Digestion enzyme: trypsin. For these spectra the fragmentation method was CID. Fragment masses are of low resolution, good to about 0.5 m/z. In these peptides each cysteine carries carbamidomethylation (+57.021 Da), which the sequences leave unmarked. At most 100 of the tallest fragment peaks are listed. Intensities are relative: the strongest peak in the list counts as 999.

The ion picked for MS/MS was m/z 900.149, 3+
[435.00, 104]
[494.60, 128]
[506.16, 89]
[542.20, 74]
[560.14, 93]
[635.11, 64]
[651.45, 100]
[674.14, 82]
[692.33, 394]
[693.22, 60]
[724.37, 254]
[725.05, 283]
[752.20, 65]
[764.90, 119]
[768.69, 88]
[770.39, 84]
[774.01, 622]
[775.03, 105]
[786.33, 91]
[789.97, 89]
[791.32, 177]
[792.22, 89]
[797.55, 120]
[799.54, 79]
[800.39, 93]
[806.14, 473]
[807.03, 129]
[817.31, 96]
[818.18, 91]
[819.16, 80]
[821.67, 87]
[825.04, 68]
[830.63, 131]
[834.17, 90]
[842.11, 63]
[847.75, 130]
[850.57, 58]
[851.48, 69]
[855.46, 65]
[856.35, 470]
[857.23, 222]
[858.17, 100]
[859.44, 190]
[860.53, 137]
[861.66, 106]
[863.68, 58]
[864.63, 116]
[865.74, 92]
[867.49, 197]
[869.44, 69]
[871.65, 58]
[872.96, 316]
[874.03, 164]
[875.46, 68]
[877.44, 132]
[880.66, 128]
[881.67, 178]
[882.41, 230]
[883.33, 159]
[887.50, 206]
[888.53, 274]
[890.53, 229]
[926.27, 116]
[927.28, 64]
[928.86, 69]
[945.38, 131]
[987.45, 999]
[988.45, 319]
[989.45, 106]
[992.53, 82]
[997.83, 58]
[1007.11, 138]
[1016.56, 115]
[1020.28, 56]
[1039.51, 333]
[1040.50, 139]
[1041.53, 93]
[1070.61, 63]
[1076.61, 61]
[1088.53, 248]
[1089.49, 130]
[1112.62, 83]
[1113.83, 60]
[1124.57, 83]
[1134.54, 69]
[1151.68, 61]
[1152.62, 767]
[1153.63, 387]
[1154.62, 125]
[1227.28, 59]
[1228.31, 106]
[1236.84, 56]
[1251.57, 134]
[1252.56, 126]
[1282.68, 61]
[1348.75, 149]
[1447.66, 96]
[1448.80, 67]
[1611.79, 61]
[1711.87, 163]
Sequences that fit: {"LLIDNVEELLPVVYTPVVGEACQK": "almost certain"}
PTMs: only the fixed ones
Chemical formula: C122H200N28O38S
Calculated mass: 2697.4299 Da
Bond coverage: 12 of 23
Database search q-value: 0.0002
Neutral mass: 2697.425 Da
Order not shown by the fragments: I3-L9, P11-V12, A21-K24
What each peak is: 506.16 is y4 | 635.11 is y5 | 692.33 is y6 | 693.22 is y6 M+1 | 724.37 is b13²⁺ | 764.90 is y14-H2O²⁺ | 774.01 is y14²⁺ | 791.32 is y7 | 792.22 is y7 M+1 | 806.14 is b14²⁺ | 830.63 is y15²⁺ | 856.35 is b15²⁺ | 890.53 is y8 | 987.45 is y9 | 988.45 is y9 M+1 | 1007.11 is y18-H2O²⁺ | 1039.51 is b9 | 1040.50 is b9 M+1 | 1070.61 is y10-H2O | 1088.53 is y10 | 1089.49 is y10 M+1 | 1134.54 is b10-H2O | 1152.62 is b10 | 1153.63 is b10 M+1 | 1236.84 is y22²⁺ | 1251.57 is y11 | 1252.56 is y11 M+1 | 1348.75 is b12 | 1447.66 is b13 | 1448.80 is b13 M+1 | 1711.87 is b15